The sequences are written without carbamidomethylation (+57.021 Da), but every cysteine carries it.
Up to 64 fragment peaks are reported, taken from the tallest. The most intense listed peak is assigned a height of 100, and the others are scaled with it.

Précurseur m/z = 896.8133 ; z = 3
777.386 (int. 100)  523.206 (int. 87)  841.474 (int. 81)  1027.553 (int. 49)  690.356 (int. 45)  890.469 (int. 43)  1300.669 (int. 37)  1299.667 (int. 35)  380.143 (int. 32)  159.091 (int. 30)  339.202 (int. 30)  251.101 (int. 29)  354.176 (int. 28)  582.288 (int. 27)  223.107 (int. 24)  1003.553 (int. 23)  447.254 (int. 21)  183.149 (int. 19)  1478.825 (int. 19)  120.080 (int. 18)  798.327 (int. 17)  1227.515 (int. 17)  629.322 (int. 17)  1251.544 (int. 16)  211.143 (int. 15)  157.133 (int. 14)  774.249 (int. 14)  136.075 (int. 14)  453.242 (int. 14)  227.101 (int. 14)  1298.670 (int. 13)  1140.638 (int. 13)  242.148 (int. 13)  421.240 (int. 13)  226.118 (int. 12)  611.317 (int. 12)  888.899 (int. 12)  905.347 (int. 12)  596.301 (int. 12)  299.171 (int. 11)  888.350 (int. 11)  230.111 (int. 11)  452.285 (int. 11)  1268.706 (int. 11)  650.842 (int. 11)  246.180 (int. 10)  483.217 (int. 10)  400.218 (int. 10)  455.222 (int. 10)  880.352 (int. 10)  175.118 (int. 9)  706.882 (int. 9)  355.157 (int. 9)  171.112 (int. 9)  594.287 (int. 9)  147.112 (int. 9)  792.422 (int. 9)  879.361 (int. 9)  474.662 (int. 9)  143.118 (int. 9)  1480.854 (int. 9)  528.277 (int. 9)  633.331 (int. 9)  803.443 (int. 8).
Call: GIQTQTPQQVEPIQIWPQQELVK
Confidence in the match: 99%
Mods: none | Elemental formula: C121H194N32O37 | Matched intensity: 35% | Bond coverage: 12 of 22 | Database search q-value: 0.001 | Protein match: Phosphorylase b kinase regulatory subunit beta (Phkb, Q7TSH2) | Residues: 506-528 | Observed mass: 2687.418 Da
Peak assignments: a2 at 143.118, y1 at 147.112, immonium W at 159.091, b2 at 171.112, y2 at 246.180, b3 at 299.171, internal PIQ at 339.202, internal PQQ at 354.176, b4 at 400.218, y7(2+) at 421.240, internal PIQI at 452.285, internal PQQV at 453.242, internal QTPQ at 455.222, internal PQQE at 483.217, b5 at 528.277, internal PQQVE at 582.288, internal PQQEL at 596.301, b6-18 at 611.317, b6 at 629.322, y7 at 841.474, y8 at 1027.553, y9 at 1140.638, y10 at 1268.706, y12 at 1478.825

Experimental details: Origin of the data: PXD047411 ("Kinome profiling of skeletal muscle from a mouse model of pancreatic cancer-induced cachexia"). Species sampled: Mus musculus. The study examines how pancreatic cancer-induced cachexia changes the active kinome of skeletal muscle. Mice received orthotopic pancreatic cancer cells or a sham surgery. Quadriceps muscle was collected when tumour-bearing mice showed cachexia and was profiled by kinase inhibitor bead enrichment and LC-MS/MS. Recorded for this sample: strain: C57BL/6J; material: quadriceps muscle; extract: multiplexed kinase inhibitor bead enrichment. Digestion was done with trypsin. Instrument and fragmentation method: Q Exactive HF, HCD.